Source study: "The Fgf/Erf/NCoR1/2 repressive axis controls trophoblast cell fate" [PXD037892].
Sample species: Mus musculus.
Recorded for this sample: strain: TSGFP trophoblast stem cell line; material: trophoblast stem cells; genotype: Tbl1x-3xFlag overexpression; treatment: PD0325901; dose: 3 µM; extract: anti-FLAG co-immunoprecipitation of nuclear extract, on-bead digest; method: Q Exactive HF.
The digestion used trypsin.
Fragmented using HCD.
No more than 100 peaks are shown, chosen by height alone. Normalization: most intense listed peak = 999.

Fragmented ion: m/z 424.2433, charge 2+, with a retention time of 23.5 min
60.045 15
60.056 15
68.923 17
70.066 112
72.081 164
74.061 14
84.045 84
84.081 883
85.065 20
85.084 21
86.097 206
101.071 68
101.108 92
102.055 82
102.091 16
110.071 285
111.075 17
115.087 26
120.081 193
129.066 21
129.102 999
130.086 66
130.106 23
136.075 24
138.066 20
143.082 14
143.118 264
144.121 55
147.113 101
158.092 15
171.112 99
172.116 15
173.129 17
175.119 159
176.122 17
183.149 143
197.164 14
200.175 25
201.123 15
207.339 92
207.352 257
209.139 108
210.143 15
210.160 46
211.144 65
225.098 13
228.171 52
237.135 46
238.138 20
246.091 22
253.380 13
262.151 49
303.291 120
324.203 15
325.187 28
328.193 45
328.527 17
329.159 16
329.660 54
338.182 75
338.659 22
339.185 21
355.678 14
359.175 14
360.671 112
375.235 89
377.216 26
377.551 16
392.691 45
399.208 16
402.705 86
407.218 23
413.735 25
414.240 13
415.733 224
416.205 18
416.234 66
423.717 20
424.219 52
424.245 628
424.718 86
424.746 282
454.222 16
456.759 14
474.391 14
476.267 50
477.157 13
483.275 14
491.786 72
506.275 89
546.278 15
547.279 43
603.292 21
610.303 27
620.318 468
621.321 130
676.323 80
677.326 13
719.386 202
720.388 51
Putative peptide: KVNMISR
Confidence: 99%
Formula: C35H66N12O10S
Monoisotopic mass: 846.4746 Da
Error: -3.0 ppm
Cleavages seen: 6 of 6
From protein: La-related protein 1 (Larp1, Q6ZQ58)
Observed mass: 846.472 Da
Order taken from the database: none
Ion assignments:
60.045	Imm-S
72.081	Imm-V
84.081	Imm-K-NH3
85.084	Imm-K-NH3 iso1
86.097	Imm-L/I
101.108	a1
158.092	y1-NH3
175.119	y1
176.122	y1 iso1
200.175	a2
210.160	b2-H2O
211.144	b2-NH3
228.171	b2
262.151	y2
324.203	b3-H2O
325.187	b3-NH3
359.175	int NMI
375.235	y3
415.733	prec-NH3^2+
416.234	prec-NH3^2+ iso1
424.245	prec^2+
424.746	prec^2+ iso1
506.275	y4
603.292	y5-NH3
620.318	y5
621.321	y5 iso1
719.386	y6
720.388	y6 iso1